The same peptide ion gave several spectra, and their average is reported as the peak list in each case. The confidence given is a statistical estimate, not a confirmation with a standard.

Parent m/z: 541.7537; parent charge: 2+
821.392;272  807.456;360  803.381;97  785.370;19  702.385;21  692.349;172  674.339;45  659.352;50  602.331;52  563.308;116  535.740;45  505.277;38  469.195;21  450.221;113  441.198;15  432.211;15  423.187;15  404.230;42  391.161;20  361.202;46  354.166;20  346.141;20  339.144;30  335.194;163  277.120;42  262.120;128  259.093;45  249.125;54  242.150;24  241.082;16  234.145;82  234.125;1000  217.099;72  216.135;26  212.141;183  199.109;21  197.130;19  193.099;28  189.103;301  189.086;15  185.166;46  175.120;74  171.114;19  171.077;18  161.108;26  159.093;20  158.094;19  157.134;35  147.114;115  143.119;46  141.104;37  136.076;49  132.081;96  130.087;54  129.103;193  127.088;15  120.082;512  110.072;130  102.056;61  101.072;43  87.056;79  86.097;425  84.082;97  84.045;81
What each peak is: immonium E-H2O 84.045, immonium K-NH3 84.082, immonium L/I 86.097, a1+ 87.056, immonium E 102.056, immonium F 120.082, y1-H2O+ 129.103, y1-NH3+ 130.087, y1+ 147.114, int. TS-H2O 171.077, int. TS 189.086, y2-H2O+ 216.135, y4-NH3++ 217.099, a2+ 234.125, y2+ 234.145, int. EE-H2O 241.082, int. FE-CO 249.125, int. EE 259.093, b2+ 262.120, int. FE 277.120, y3+ 335.194, b3+ 391.161, y4-H2O+ 432.211, y4+ 450.221, y5+ 563.308, y6-H2O+ 674.339, y6+ 692.349, y7-H2O+ 803.381, y7+ 821.392
Possible peptides:
#1 (+57.02)-GFEELDTSK - 99%
Modifications: carbamidomethylation on the N-terminus | Chemical formula: C46H71N11O19 | Bond coverage: 7 of 8 | Protein match: 2-dehydro-3-deoxyphosphooctonate aldolase (kdsA, P0A715) | Organism: Escherichia coli | Residues the ladder does not order: G1-F2

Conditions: Sample organism: Escherichia coli. Fragmentation was done with HCD.